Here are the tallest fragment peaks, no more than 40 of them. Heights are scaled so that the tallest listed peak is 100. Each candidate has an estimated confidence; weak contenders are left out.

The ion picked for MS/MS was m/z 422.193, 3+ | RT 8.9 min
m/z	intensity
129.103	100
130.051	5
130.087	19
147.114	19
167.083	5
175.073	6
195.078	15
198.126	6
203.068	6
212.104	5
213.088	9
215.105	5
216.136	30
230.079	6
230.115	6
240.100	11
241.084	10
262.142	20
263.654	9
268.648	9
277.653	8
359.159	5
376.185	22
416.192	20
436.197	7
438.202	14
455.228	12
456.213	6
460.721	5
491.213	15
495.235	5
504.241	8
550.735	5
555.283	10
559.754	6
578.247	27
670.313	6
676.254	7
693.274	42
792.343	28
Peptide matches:
1. QESKVDSDNDK [99%]
Modified residues: none
Chemical formula: C49H81N15O24
Calculated mass: 1263.5579 Da
Intensity explained: 87%
Bonds covered: 9 of 10
Source protein: La-related protein 1-like (LOC113508673, A0A7E5X2W4)
Protein's organism: Trichoplusia ni
Measured neutral mass: 1263.557 Da
Residues whose order the peaks leave open: Q1-E2
What each peak is:
147.11,y1
262.14,y2
376.19,y3
491.21,y4
578.25,y5
693.27,y6
792.34,y7
460.72,y8²⁺
504.24,y9²⁺
129.10,y1-H2O
130.09,y1-NH3
359.16,y3-NH3
676.25,y6-NH3
495.24,y9-H2O²⁺
559.75,y10-H2O²⁺
240.10,b2-H2O
241.08,b2-NH3
455.23,b4-H2O
456.21,b4-NH3
555.28,b5-NH3
277.65,b5-H2O²⁺
670.31,b6-NH3
436.20,b8-H2O²⁺
550.74,b10-H2O²⁺
230.12,a2
416.19,precursor-H2O³⁺
175.07,internal DS-CO
198.13,internal SK-H2O
203.07,internal DS
215.11,internal VD
216.14,internal SK
230.08,internal DN

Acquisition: Sample from Trichoplusia ni. The sample: strain: High Five cells; material: purified recombinant human UBR4/KCMF1/CALM1 complex with copurified insect proteins; extract: HisTrap affinity and size-exclusion purification. The digestion used trypsin. Note that the data were acquired on Orbitrap Exploris 480 with HCD fragmentation.